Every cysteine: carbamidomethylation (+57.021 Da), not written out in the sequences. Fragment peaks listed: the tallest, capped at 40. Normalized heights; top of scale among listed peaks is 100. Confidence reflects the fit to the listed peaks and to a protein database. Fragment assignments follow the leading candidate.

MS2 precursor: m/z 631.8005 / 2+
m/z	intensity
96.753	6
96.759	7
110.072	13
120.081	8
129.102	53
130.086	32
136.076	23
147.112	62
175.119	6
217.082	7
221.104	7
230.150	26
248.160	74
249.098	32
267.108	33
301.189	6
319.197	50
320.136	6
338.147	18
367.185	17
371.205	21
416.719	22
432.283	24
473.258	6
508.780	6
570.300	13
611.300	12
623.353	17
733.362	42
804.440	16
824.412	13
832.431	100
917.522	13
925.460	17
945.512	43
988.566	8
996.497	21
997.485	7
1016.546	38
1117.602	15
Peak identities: 267.108: b2, 249.098: b2-H2O, 996.497: y9, 338.147: b3, 925.460: y8, 110.072: imm H, 824.412: y7, 611.300: y5, 120.081: imm F, 320.136: b3-H2O, 175.119: y1
Interpretation: EHATNVGTMFR
Confidence in the match: 0.99
Modifications: none; Precursor mass error: -0.7 ppm; Bond coverage: 5 of 10; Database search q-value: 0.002; From protein: Fumarylacetoacetase (TRIADDRAFT_49733, B3RHY9); Measured neutral mass: 1261.586 Da
Probable second peptide in the scan: RVDQAYVIATK, charge 2, m/z 632.36; its peaks: 147.112: y1, 248.160: y2, 319.197: y3, 371.205: b3, 432.283: y4, 570.300: b5, 733.362: b6, 832.431: b7, 1117.602: b10

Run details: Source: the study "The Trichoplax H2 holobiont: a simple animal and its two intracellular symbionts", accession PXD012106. Species of origin: Trichoplax sp. H2. FASP digestion of pooled Trichoplax (10 or 30 animals), 0.8-3 ug peptide, nanoLC 75 cm C18 column with 460 min gradient, Q Exactive Plus. Proteolysis was carried out with trypsin. Fragmentation technique: HCD.